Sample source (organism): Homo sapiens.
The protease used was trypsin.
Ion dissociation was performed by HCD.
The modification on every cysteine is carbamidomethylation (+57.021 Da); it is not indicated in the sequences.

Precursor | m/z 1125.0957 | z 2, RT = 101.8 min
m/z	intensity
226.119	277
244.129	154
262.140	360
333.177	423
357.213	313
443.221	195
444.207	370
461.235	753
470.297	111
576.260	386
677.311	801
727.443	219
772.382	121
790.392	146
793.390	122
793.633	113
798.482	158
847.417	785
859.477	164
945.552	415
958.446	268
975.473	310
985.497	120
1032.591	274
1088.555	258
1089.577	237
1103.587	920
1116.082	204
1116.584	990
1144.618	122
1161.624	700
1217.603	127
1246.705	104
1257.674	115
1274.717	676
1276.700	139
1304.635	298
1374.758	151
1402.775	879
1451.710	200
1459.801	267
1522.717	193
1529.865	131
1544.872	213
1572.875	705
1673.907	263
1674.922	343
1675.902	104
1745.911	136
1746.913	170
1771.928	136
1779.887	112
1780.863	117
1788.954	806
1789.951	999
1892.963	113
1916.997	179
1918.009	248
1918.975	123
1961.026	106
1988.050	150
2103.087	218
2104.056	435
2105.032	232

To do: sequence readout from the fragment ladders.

Precursor m/z = 1125.0957, charge = 2+, neutral mass = 2248.177 Da.

For the y series, read from the C-terminus and start from water plus a proton (19.018):
y2 262.140: +243.122 = perhaps D + K, or R + S (order unknown)
y3 333.177: +71.037 = A
y4 461.235: +128.058 = Q
y5 576.260: +115.025 = D
y6 677.311: +101.051 = T
y7 790.392: +113.081 = L/I
y8 847.417: +57.025 = G
y9 975.473: +128.056 = Q
y10 1088.555: +113.082 = L/I
y11 1217.603: +129.048 = E
y12 1304.635: +87.032 = S
y13 1451.710: +147.075 = F
y? 1779.887: +328.177 = a stretch of undetermined residues
y? 1892.963: +113.076 = L/I
Remaining mass between the last y ion and MH+: 356.22 = a stretch of undetermined residues

b fragments, read from the N-terminus, starting with one proton (1.007):
b2 244.129: +243.122 = perhaps D + K, or R + S (order unknown)
b3 357.213: +113.084 = L/I
b4 470.297: +113.084 = L/I
b6 727.443: +257.146 = perhaps E + K, or R + T (order unknown)
b7 798.482: +71.039 = A
b8 945.552: +147.070 = F
b9 1032.591: +87.039 = S
b10 1161.624: +129.033 = E
b11 1274.717: +113.093 = L/I
b12 1402.775: +128.058 = Q
b13 1459.801: +57.026 = G
b14 1572.875: +113.074 = L/I
b15 1673.907: +101.032 = T
b16 1788.954: +115.047 = D
b17 1916.997: +128.043 = Q
b18 1988.050: +71.053 = A
b19 2103.087: +115.037 = D
From: last b ion; to: whole peptide (MH+ - H2O); difference: 128.09 = K

That gives [243.122 Da]LL[257.146 Da]AFSELQGLTDQADK; these steps do not settle the rest. Each L may be isoleucine.

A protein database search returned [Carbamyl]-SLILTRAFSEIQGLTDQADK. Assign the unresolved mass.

Gap 243.122 -> [Carbamyl]-SL (243.122)
Gap 257.146 -> TR (257.149)
Total: 2248.170 Da calculated, 2248.177 Da from the precursor.

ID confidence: 99%
Ions assigned: 1789.951: b16 M+1, 1116.584: prec-NH3²⁺, 1402.775: b12, 1788.954: b16, 677.311: y6, 847.417: y8, 461.235: y4, 1572.875: b14, 1161.624: b10, 1274.717: b11, 333.177: y3, 945.552: b8, 576.260: y5, 444.207: y4-NH3, 262.140: y2, 1674.922: b15 M+1, 357.213: b3, 975.473: y9, 1304.635: y12, 226.119: b2-H2O, 1032.591: b9, 958.446: y9-NH3, 1459.801: b13, 1673.907: b15, 1088.555: y10, 1918.009: b17 M+1, 727.443: b6, 2103.087: b19, 1544.872: a14, 1116.082: prec-H2O²⁺, 1451.710: y13, 443.221: y4-H2O, 1522.717: y14, 1916.997: b17, 798.482: b7, 244.129: b2, 1988.050: b18, 790.392: y7, 1771.928: b16-NH3, 1217.603: y11, 772.382: y7-H2O, 1257.674: b11-NH3, 1892.963: y17, 1779.887: y16, 470.297: b4